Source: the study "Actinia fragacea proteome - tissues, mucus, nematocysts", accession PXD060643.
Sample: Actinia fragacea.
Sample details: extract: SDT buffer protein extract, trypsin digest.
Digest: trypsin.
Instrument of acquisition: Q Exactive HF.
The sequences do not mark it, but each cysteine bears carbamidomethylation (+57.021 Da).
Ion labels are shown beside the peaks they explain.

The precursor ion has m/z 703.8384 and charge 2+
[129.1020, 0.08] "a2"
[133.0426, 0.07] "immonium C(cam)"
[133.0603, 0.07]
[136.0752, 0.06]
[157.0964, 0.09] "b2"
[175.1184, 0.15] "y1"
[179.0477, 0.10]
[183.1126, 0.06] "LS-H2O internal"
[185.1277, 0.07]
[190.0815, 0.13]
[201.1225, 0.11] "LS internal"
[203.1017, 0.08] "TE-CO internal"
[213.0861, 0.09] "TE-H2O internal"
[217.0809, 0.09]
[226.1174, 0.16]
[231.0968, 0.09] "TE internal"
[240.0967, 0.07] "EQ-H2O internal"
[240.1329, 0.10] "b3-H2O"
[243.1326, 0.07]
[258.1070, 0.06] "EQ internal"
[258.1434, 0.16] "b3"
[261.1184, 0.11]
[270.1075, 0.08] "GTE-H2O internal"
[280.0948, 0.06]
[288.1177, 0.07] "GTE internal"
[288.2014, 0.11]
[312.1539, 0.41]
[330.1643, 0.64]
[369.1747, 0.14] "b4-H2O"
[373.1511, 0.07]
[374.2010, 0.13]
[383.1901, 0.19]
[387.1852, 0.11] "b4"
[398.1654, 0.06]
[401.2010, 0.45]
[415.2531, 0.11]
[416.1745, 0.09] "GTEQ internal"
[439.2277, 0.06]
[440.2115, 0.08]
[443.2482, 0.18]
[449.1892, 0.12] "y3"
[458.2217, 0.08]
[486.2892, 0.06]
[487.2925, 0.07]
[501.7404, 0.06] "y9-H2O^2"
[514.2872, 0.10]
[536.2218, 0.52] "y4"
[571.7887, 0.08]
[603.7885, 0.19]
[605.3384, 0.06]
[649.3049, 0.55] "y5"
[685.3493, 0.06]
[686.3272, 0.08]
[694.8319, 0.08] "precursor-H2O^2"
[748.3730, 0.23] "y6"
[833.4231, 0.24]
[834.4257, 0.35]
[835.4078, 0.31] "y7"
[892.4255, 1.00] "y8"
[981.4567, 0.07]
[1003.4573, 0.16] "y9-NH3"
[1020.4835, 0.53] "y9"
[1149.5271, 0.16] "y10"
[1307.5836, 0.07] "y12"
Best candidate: VGTEQGSVLSCNR
Probability: 99%
Elemental formula: C55H95N19O22S; Explained intensity: 53%; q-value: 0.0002; Protein: Dynein intermediate chain 3, ciliary-like (LOC116288714, A0A6P8HFM6); Peptide ends: one end was not made by the enzyme; Order not shown by the fragments: C11-N12